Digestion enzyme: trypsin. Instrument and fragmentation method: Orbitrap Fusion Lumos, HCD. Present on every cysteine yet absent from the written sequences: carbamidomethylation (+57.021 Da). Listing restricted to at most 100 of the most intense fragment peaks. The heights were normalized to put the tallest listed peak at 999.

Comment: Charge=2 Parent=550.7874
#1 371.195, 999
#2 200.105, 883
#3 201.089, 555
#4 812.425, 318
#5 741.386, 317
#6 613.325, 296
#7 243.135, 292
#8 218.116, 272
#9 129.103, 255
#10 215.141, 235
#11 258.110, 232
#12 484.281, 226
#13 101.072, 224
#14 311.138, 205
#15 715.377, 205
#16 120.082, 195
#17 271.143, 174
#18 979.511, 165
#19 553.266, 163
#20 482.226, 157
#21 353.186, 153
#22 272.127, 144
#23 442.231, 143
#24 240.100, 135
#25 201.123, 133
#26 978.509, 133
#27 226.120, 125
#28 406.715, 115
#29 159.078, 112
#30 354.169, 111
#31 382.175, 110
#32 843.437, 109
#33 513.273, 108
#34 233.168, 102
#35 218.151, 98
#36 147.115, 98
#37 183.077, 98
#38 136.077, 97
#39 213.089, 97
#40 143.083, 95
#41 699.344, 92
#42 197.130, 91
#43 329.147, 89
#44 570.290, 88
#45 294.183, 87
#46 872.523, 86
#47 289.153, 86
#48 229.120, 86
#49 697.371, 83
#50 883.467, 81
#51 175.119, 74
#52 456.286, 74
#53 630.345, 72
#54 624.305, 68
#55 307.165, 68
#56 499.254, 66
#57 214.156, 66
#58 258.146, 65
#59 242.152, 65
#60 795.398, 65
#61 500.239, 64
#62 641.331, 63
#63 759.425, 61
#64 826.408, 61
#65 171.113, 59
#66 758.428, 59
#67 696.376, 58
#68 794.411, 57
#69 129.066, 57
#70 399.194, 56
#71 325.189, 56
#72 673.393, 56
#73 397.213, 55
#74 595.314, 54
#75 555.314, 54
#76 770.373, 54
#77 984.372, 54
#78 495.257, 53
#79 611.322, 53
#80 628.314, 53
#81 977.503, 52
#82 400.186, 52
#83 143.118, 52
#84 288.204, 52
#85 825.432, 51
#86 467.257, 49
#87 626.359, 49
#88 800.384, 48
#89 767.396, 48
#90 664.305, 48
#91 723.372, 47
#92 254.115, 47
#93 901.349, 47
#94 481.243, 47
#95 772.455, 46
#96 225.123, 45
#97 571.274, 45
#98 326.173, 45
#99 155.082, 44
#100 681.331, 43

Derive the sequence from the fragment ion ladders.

The precursor ion (m/z 550.7874, charge 2+) has a neutral mass of 1099.560 Da.

The b series is read from the N-terminus and starts from a proton (1.007):
b2 243.135: +242.128 = a gap consistent with E + L/I, or K + N
b3 371.195: +128.060 = Q
b4 484.281: +113.086 = L/I
b5 613.325: +129.044 = E
b6 741.386: +128.061 = Q
b7 812.425: +71.039 = A
b8 883.467: +71.042 = A
Last b ion to MH+ minus water: 199.09 = a gap consistent with A + Q

These singly charged ions give only part of the sequence: <gap 242.128>QLEQAA<gap 199.09>. Read L as L or I.

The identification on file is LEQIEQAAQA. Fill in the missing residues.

242.128 Da is LE, whose residues add up to 242.127.
199.09 Da is QA, whose residues add up to 199.096.
The whole peptide comes to 1099.551 Da, against 1099.560 measured.

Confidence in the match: very strong
Explained peaks: imm Q at 101.072, y2-H2O at 200.105, y2-NH3 at 201.089, a2 at 215.141, y2 at 218.116, b2-H2O at 225.123, b2 at 243.135, y3-H2O at 271.143, y3-NH3 at 272.127, y3 at 289.153, internal EQA-H2O at 311.138, internal EQA at 329.147, b3-H2O at 353.186, b3-NH3 at 354.169, b3 at 371.195, internal EQAA at 400.186, internal IEQA at 442.231, a4 at 456.286, b4-NH3 at 467.257, b4 at 484.281, internal QIEQ at 499.254, internal EQIE at 500.239, b5-H2O at 595.314, b5 at 613.325, b6-H2O at 723.372, b6 at 741.386, b7-H2O at 794.411, b7-NH3 at 795.398, b7 at 812.425, b8 at 883.467